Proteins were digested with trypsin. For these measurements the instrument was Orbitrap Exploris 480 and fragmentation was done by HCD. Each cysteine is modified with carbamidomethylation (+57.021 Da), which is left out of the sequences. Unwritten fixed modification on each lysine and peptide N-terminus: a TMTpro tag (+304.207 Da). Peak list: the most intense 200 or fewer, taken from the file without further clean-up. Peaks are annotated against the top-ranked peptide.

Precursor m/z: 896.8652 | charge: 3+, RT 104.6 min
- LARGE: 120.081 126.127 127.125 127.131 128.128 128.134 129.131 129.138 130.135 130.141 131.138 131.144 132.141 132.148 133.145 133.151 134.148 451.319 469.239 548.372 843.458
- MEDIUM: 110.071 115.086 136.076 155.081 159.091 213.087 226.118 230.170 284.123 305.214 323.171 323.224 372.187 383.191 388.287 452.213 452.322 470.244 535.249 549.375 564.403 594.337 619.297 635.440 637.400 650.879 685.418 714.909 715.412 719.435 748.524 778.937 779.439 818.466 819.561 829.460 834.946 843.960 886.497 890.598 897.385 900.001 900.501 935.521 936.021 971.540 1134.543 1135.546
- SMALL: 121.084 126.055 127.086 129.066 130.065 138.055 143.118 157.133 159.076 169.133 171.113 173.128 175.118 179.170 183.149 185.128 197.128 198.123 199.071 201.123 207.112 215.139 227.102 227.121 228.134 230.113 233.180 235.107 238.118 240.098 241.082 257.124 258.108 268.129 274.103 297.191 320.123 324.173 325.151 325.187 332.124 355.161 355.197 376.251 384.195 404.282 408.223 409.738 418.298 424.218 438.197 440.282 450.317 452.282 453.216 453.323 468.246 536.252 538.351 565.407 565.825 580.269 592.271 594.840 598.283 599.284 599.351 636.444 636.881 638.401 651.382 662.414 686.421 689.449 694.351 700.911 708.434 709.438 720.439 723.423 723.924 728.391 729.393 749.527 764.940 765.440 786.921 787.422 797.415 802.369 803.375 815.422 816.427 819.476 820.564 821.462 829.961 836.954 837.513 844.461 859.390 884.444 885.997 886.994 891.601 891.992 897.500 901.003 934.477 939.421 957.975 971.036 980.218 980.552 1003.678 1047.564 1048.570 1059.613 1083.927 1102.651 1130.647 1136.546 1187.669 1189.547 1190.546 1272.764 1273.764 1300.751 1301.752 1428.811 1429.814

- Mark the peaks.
  451.319: y1+ +K, 564.403: y2+ +L, 635.440: y3+ +A, 748.524: y4+ +L, 819.561: y5+ +A, 890.598: y6+ +A, 1003.678: y7+ +L, 818.466: b4+, 409.738: b4++, 1059.613: b6+ +QL, 1130.647: b7+ +A, 565.825: b7++, 1187.669: b8+ +G, 594.337: b8++, 1300.751: b9+ +L, 650.879: b9++, 1428.811: b10+ +Q, 714.909: b10++, 778.937: b11++ +Q, 843.458: b12++ +E, 900.001: b13++ +L, 935.521: b14++ +A, 971.036: b15++ +A, 834.946: b12-NH3++, 1102.651: a7+, 1272.764: a9+, 305.214: tag ion, 126.127: reporter ion, 127.125: reporter ion, 127.131: reporter ion, 128.128: reporter ion, 128.134: reporter ion, 129.131: reporter ion, 129.138: reporter ion, 130.135: reporter ion, 130.141: reporter ion, 131.138: reporter ion, 131.144: reporter ion, 132.141: reporter ion, 132.148: reporter ion, 133.145: reporter ion, 133.151: reporter ion, 134.148: reporter ion, 452.322: y1+ iso1, 453.323: y1+ iso2, 565.407: y2+ iso1, 594.840: b8++ iso1, 636.444: y3+ iso1, 651.382: b9++ iso1, 715.412: b10++ iso1, 749.527: y4+ iso1, 779.439: b11++ iso1, 819.476: b4+ iso1, 820.564: y5+ iso1, 843.960: b12++ iso1, 844.461: b12++ iso2, 891.601: y6+ iso1, 900.501: b13++ iso1, 901.003: b13++ iso2, 936.021: b14++ iso1, 971.540: b15++ iso1, 1273.764: a9+ iso1, 1301.752: b9+ iso1, 1429.814: b10+ iso1

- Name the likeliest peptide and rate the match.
  1. RLEDQLAGLQQELAALALK, probability 99%

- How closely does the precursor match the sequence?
  m/z calculated: 896.8683. Resulting error: -3.5 ppm.

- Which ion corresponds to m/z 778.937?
  m/z 778.937 is assigned as b11++, that is, the first 11 residues (RLEDQLAGLQQ), charge 2+.